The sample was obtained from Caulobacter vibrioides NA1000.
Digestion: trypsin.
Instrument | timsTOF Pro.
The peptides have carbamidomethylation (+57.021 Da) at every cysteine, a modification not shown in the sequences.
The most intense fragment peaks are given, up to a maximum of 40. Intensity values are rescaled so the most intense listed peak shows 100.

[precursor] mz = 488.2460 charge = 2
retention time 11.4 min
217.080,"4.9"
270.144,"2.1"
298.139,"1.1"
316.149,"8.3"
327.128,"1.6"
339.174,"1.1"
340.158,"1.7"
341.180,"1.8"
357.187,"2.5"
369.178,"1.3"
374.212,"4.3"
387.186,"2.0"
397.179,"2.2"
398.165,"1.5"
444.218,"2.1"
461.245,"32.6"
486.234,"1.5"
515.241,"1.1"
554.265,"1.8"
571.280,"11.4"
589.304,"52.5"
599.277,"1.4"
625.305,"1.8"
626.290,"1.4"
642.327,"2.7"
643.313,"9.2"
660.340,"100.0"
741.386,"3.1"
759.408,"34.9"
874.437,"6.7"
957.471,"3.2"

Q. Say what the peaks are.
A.
m/z 374.212: y3
m/z 461.245: y4
m/z 589.304: y5
m/z 660.340: y6
m/z 759.408: y7
m/z 874.437: y8
m/z 217.080: b2
m/z 316.149: b3
m/z 387.186: b4
m/z 515.241: b5
m/z 357.187: y3-NH3
m/z 444.218: y4-NH3
m/z 642.327: y6-H2O
m/z 643.313: y6-NH3
m/z 298.139: b3-H2O
m/z 369.178: b4-H2O

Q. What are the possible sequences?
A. TDVAQSQAR, 0.99